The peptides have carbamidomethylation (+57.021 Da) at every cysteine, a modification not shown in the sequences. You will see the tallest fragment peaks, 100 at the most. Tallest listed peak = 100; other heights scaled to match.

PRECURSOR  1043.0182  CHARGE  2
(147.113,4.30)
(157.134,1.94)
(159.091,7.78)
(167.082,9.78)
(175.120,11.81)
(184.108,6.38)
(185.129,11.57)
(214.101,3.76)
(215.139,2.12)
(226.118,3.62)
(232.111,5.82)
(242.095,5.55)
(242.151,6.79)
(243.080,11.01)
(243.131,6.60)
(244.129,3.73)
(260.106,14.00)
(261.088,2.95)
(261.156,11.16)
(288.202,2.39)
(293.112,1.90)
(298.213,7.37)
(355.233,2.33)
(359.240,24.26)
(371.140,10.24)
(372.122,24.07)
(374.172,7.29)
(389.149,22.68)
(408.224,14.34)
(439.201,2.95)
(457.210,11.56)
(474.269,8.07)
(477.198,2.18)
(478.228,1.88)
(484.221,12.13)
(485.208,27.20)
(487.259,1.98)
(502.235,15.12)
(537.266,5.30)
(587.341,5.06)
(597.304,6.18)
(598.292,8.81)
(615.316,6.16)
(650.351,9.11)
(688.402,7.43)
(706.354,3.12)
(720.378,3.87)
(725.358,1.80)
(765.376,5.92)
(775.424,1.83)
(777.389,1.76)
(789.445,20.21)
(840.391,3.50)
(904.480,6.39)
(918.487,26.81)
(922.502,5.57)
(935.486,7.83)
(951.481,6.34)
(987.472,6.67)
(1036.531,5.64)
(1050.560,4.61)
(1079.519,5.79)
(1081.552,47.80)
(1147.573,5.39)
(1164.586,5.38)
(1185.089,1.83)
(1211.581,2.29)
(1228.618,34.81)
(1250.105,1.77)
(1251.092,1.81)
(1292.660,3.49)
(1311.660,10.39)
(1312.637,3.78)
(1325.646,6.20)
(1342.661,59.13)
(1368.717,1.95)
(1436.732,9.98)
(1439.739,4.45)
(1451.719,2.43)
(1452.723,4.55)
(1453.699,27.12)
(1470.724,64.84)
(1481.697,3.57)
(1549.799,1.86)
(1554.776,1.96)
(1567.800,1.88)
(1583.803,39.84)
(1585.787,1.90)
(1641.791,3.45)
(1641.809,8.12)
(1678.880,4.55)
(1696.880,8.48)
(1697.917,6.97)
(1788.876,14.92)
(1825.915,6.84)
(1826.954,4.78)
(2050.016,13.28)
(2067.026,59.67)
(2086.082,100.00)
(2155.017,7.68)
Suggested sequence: QMELLQNFYETTLDALR, 0.99
Molecular formula: C92H145N23O30S
Monoisotopic mass: 2084.0248 Da
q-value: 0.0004
From protein: COP9 signalosome complex subunit 2 (NEMVEDRAFT_v1g160233, A7RLS7)
Species: Nematostella vectensis
Precursor neutral mass: 2084.022 Da
Order not fixed by the main ion series: Q1-M2, T12-L13
Identified fragments: 157.134 (internal AL-CO) | 175.120 (y_1) | 185.129 (internal AL) | 215.139 (internal TL) | 232.111 (a_2) | 242.095 (b_2-H2O) | 242.151 (internal LQ) | 243.080 (b_2-NH3) | 260.106 (b_2) | 261.088 (internal ME) | 288.202 (y_2) | 293.112 (internal YE) | 355.233 (internal LLQ) | 359.240 (y_3) | 371.140 (b_3-H2O) | 372.122 (b_3-NH3) | 374.172 (internal MEL) | 389.149 (b_3) | 474.269 (y_4) | 484.221 (b_4-H2O) | 485.208 (b_4-NH3) | 487.259 (internal MELL) | 502.235 (b_4) | 597.304 (b_5-H2O) | 598.292 (b_5-NH3) | 615.316 (b_5) | 688.402 (y_6) | 725.358 (b_6-H2O) | 789.445 (y_7) | 840.391 (b_7-NH3) | 918.487 (y_8) | 1081.552 (y_9) | 1228.618 (y_10) | 1325.646 (y_11-NH3) | 1342.661 (y_11) | 1453.699 (y_12-NH3) | 1470.724 (y_12) | 1583.803 (y_13) | 1678.880 (y_14-H2O) | 1696.880 (y_14) | 1825.915 (y_15)

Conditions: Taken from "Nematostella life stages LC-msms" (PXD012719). Species of origin: Nematostella vectensis. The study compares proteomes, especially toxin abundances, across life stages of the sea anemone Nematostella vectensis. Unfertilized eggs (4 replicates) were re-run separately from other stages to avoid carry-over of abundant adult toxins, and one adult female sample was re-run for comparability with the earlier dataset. The digestion used trypsin. Data were collected on Q Exactive. Multiply charged fragments may be listed at their singly charged m/z, since the data were charge-deconvoluted.